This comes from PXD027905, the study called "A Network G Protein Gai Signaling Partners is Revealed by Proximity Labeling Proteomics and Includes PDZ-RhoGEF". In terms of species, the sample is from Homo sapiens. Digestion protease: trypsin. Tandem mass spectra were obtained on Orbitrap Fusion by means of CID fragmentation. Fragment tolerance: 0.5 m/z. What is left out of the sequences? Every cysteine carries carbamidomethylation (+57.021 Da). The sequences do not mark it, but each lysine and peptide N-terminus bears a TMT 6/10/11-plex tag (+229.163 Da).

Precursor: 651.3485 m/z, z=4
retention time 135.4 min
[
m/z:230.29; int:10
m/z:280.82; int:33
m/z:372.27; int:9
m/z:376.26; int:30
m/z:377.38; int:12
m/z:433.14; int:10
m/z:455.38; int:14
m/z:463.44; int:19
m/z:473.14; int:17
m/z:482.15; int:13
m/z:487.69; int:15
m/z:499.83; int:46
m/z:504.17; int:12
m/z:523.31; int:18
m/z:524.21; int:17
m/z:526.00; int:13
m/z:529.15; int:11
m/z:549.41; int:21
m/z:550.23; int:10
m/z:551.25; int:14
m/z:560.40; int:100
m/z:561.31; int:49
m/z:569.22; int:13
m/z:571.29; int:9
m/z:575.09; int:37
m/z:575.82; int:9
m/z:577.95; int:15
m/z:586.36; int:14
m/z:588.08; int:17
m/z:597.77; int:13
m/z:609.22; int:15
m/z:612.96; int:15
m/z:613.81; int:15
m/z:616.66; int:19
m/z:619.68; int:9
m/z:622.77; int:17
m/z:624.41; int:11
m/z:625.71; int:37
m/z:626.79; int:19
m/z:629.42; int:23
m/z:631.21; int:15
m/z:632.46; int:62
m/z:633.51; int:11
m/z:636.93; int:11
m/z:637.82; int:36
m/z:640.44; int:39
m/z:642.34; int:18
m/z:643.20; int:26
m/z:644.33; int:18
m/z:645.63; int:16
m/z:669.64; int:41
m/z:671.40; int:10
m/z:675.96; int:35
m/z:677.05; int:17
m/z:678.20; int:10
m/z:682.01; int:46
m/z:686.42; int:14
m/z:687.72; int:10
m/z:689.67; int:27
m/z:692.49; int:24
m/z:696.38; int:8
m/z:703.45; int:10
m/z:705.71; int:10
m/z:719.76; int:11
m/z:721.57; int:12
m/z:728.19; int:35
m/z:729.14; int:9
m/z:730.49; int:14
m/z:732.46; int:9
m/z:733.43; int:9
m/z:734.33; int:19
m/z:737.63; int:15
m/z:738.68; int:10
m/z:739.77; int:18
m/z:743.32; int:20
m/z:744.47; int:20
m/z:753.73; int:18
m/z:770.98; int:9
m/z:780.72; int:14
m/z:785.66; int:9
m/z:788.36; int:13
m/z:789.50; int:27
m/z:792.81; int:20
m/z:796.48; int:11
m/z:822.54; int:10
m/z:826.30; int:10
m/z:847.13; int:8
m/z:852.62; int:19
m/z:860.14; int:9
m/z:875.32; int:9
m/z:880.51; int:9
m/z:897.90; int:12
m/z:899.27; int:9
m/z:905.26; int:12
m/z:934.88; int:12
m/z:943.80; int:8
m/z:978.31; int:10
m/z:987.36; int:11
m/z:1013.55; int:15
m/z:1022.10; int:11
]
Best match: FQYCVAVGAQTFPSVSAPSK (0.90)
Calculated mass: 2601.3667 Da | Error: -0.7 ppm | Matched intensity: 23% | Bond coverage: 6 of 19 | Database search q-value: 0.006
Marked peaks: 560.40 [y3]; 561.31 [y3 iso1]; 640.44 [a3]; 625.71 [y10(2+)]; 575.09 [y9(2+)]; 728.19 [b11(2+)]; 280.82 [y3(2+)]; 376.26 [y1]; 689.67 [y11(2+)]; 463.44 [y2]; 1022.10 [b17(2+)]